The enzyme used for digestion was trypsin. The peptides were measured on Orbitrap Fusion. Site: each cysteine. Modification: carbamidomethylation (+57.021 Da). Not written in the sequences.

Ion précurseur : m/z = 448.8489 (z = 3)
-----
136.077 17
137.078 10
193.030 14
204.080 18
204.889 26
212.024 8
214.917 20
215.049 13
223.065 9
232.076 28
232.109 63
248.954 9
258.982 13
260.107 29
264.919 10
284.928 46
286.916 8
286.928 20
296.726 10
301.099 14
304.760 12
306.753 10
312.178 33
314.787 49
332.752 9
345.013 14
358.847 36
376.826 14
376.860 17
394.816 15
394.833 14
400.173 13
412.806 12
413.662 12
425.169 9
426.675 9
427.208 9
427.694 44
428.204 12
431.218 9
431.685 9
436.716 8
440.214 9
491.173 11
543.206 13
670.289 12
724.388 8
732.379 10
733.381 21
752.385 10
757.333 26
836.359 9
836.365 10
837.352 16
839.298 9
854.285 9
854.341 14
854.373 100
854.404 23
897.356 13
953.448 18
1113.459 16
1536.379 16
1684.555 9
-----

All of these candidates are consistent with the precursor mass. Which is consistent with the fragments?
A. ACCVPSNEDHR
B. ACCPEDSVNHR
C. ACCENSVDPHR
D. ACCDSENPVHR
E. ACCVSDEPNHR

Option A: ACCVPSNEDHR. The counts of b and y ions that match are 10 for A, 4 for B, 4 for C, 4 for D and 7 for E.

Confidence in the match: secure
Fragment ions:
204.080  a2
232.076  b2
312.178  y2
427.208  y3
427.694  y7++
491.173  b4
543.206  int. PSNED
670.289  y5
757.333  y6
836.365  y7-H2O
837.352  y7-NH3
854.373  y7
953.448  y8
1113.459  y9